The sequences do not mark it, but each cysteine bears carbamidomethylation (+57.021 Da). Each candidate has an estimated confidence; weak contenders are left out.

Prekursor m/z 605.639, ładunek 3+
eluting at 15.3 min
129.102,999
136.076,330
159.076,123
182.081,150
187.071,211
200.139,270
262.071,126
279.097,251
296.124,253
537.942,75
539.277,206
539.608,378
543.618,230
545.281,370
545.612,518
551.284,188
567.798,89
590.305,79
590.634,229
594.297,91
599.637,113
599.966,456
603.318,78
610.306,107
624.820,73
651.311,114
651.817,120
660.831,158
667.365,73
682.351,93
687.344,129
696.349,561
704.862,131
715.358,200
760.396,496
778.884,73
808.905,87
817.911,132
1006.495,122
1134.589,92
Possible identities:
* GEAKKAARDYETAKNY - 0.99
PTMs: none | Formula: C78H123N23O27 | Monoisotopic mass: 1813.8959 Da | Share of listed intensity explained: 51% | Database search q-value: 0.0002 | Species: Homo sapiens | Measured neutral mass: 1813.895 Da | Order not shown by the fragments: G1-E2, A3-K4, A6-E11
Ion assignments:
  182.08 y(1)
  296.12 y(2)
  651.31 y(11)++
  715.36 y(12)++
  543.62 y(14)+++
  187.07 b(2)
  610.31 b(11)++
  660.83 b(12)++
  696.35 b(13)++
  760.40 b(14)++
  279.10 y(2)-NH3
  687.34 b(13)-H2O++
  808.91 b(15)-NH3++
  159.08 a(2)
  599.64 precursor-H2O+++
  599.97 precursor-NH3+++
  200.14 int AK
  136.08 imm Y
  651.82 y(11)++ isotope

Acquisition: Derived from Homo sapiens. Experimental condition: material: prefrontal cortex, sarkosyl-insoluble filament extract; clinical group: FTLD-TDP type C; extract: sarkosyl-insoluble, chymotrypsin digest; fraction: 1. Protease used: chymotrypsin. Fragmentation was carried out by HCD, with Q Exactive Plus as the instrument.